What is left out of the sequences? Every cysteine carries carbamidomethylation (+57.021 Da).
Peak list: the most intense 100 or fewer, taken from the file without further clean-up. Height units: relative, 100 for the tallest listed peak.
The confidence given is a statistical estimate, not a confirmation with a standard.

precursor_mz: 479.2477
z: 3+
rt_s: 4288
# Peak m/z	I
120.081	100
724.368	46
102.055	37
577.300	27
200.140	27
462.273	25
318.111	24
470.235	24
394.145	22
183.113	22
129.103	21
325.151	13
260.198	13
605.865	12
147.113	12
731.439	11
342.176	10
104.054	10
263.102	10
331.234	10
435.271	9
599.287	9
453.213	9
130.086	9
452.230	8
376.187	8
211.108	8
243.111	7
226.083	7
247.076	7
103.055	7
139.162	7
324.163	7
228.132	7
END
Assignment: QVNQELFDMALK
P(correct): 0.99
Could also be: none close
Mass error: +2.5 ppm; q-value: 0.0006; Measured neutral mass: 1434.721 Da
Peaks accounted for: 102.06 [imm E], 104.05 [imm M], 120.08 [imm F], 129.10 [y1-H2O], 130.09 [y1-NH3], 147.11 [y1], 200.14 [a2], 211.11 [b2-NH3], 228.13 [b2], 247.08 [internal-DM], 260.20 [y2], 263.10 [internal-FD], 318.11 [internal-DMA], 324.16 [b3-H2O], 325.15 [b3-NH3], 331.23 [y3], 342.18 [b3], 376.19 [internal-LFD], 394.15 [internal-FDM], 452.23 [b4-H2O], 453.21 [b4-NH3], 462.27 [y4], 470.24 [b4], 577.30 [y5], 724.37 [y6]

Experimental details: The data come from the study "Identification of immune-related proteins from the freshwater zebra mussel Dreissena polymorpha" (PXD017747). Species of origin: Dreissena polymorpha. Digestion protease: trypsin. The peptides were measured on Q Exactive HF.